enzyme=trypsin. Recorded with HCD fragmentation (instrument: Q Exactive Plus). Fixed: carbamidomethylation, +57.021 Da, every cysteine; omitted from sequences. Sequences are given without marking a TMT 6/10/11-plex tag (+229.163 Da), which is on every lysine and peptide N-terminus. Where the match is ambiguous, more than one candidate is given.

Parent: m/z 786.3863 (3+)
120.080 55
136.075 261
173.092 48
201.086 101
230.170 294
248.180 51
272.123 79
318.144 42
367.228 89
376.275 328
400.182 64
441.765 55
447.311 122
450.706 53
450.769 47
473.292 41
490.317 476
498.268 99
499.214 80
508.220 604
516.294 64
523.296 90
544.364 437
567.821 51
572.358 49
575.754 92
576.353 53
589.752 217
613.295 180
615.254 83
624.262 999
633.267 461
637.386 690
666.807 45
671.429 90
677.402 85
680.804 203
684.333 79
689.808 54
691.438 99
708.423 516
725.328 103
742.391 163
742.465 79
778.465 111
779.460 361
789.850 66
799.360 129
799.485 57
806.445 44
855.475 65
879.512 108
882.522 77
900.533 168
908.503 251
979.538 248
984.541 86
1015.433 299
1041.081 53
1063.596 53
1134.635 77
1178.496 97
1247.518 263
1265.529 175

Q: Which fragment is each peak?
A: F immonium = 120.08, Y immonium = 136.08, internal AE-CO = 173.09, internal AE = 201.09, whole tag = 230.17, internal AEA = 272.12, b1 = 367.23, y1 = 376.28, b5++ = 400.18, b6++ = 450.71, y2-NH3 = 473.29, y2 = 490.32, b2 = 498.27, b7-H2O++ = 499.21, b7++ = 508.22, b8++ = 589.75, b3 = 613.30, b9-H2O++ = 624.26, b9++ = 633.27, y3 = 637.39, b10-H2O++ = 680.80, b4 = 684.33, b10++ = 689.81, y4 = 708.42, b11++ = 725.33, y5 = 779.46, b12++ = 789.85, b5 = 799.36, y6 = 908.50, y7 = 979.54, b7 = 1015.43, b8 = 1178.50, b9-H2O = 1247.52, b9 = 1265.53

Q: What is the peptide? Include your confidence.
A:
#1 HMN(+0.98)ADTDYSIAEAAFNK [secure]

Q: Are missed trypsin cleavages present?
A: Zero.

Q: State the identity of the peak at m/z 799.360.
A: Identity of m/z 799.360: b5 - the first 5 residues (HMNAD), charge 1+.

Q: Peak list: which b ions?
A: b1, b2, b3, b4, b5, b6, b7, b8, b9, b10, b11 and b12.